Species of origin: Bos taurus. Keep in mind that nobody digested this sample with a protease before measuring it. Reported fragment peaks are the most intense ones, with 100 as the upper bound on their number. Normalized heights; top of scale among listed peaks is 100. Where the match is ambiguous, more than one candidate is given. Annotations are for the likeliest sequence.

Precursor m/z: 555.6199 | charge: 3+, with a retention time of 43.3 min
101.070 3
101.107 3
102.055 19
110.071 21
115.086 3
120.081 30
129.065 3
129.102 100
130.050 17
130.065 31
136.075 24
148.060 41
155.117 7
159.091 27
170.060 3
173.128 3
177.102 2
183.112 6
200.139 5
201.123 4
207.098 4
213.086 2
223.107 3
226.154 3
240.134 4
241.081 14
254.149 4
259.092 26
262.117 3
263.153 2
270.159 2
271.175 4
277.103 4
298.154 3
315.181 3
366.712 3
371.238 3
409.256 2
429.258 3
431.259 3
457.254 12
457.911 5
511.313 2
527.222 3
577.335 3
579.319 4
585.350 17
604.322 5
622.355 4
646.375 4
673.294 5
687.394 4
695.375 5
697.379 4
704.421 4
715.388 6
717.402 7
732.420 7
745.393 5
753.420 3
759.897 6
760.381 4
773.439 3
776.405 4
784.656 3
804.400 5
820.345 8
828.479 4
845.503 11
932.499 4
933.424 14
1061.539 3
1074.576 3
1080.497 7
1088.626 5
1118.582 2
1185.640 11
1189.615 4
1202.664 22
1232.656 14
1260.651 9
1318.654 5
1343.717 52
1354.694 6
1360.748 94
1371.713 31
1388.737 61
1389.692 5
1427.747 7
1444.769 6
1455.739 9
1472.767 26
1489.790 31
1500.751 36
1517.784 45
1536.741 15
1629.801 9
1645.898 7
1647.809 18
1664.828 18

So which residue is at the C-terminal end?
E = glutamate.

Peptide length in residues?
13 residues.

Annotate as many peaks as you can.
- y1 +E, 148.060
- y2 +E, 277.103
- y6, 820.345
- y7 +I, 933.424
- y8 +F, 1080.497
- y12, 1536.741
- b2 +KA, 200.139
- b3 +A, 271.175
- b4 +W, 457.254
- b5 +K, 585.350
- b6 +F, 732.420
- b6++, 366.712
- b7 +I, 845.503
- b9 +KD, 1088.626
- b10 +N, 1202.664
- b11 +W, 1388.737
- b12 +E, 1517.784
- y1-H2O, 130.050
- y2-H2O, 259.092
- b2-NH3, 183.112
- b3-NH3, 254.149
- b6-NH3, 715.388
- b7-NH3, 828.479
- b10-NH3, 1185.640
- b11-NH3, 1371.713
- b12-NH3, 1500.751
- a1, 101.107
- a4, 429.258
- a6, 704.421
- a11, 1360.748
- a12, 1489.790
- precursor, 1664.828
- internal WK, 315.181
- immonium E, 102.055
- immonium F, 120.081
- immonium W, 159.091

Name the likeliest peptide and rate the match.
KAAWKFIKDNWEE
Estimated probability: 99%
Close rivals: none in contention

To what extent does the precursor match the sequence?
Since the calculated m/z is 555.6192, the error works out to +1.2 ppm.

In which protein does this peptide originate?
Aminopeptidase (NPEPPS, E1BP91), residues 827 to 839.

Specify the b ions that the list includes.
b2, b3, b4, b5, b6, b7, b9, b10, b11 and b12.